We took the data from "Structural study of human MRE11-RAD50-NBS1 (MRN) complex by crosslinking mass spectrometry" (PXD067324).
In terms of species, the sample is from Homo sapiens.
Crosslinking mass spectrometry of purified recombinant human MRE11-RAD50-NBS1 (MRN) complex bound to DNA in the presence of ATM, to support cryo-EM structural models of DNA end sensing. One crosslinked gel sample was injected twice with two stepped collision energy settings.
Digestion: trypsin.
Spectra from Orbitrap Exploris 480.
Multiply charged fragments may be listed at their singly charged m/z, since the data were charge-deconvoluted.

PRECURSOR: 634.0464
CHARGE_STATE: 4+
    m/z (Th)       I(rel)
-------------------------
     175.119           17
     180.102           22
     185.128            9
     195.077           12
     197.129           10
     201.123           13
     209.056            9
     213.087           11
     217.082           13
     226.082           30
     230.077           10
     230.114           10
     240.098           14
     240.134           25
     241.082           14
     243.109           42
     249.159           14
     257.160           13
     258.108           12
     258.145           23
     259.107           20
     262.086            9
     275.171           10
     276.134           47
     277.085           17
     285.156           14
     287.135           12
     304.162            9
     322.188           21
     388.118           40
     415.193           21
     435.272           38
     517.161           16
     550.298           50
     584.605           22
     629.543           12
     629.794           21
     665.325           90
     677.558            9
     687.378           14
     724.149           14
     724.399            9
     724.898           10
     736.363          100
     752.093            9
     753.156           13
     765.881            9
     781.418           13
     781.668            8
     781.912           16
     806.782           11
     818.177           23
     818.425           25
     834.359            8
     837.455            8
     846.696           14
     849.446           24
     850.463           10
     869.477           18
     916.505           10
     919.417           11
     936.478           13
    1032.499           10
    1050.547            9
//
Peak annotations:
y1 +R	175.119
y2 +F	322.188
y3 +L	435.272
y4 +D	550.298
y5 +D	665.325
y6 +A	736.363
y7 +L	849.446
y8 +S	936.478
y13++	765.881
b2 +QE	258.108
b2-H2O	240.098
b2-NH3	241.082
b3-NH3	388.118
b4-NH3	517.161
b14-NH3++	834.359
a2	230.114
prec-H2O++++	629.543
prec-NH3++++	629.794
LA internal	185.128
SL internal	201.123
ES internal	217.082
KE-H2O internal	240.134
QN internal	243.109
KE internal	258.145
EM[Oxidation] internal	277.085
Proposed peptide: QEM[Oxidation]EVQNQHAKEESLADDLFR
Reliability: 0.99
Other contenders: none close
PTMs: oxidation on M3; Chemical formula: C105H165N31O40S; Error: +0.6 ppm; Protein's organism: Homo sapiens